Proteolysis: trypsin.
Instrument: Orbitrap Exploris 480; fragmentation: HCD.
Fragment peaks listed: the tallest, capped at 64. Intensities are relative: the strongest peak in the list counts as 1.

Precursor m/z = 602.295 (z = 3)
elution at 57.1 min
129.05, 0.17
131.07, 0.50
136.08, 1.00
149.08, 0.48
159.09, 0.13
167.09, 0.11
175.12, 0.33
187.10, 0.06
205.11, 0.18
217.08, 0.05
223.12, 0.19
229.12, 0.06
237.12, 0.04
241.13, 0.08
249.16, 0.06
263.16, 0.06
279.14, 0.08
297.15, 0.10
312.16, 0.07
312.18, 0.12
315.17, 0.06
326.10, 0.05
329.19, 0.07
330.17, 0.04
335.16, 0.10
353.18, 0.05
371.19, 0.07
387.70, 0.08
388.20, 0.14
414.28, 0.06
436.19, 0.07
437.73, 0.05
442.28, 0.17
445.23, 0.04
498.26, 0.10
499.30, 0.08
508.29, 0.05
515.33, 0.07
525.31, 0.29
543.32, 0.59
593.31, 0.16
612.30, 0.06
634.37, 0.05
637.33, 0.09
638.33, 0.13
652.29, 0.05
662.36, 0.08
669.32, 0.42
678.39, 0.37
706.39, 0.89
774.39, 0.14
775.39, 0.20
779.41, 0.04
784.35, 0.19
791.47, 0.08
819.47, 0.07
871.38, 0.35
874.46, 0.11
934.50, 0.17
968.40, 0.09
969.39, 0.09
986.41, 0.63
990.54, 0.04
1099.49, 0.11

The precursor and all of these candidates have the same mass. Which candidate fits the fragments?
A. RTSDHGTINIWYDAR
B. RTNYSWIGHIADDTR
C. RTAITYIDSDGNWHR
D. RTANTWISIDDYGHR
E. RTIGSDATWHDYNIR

Option C. Looking at matched b and y ions, we get 1 for A, 1 for B, 17 for C, 3 for D and 1 for E.

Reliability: secure, 99%
Explained peaks: 136.08 immonium Y; 159.09 immonium W; 175.12 y1; 229.12 int. ID; 241.13 b2-NH3; 263.16 b5-H2O^2+; 312.18 y2; 329.19 b3; 335.16 y5^2+; 414.28 a4; 436.19 y7^2+; 442.28 b4; 498.26 y3; 515.33 a5; 525.31 b5-H2O; 543.32 b5; 612.30 y4; 652.29 y5-NH3; 669.32 y5; 678.39 a6; 706.39 b6; 784.35 y6; 791.47 a7; 819.47 b7; 871.38 y7; 934.50 b8; 968.40 y8-H2O; 969.39 y8-NH3; 986.41 y8; 1099.49 y9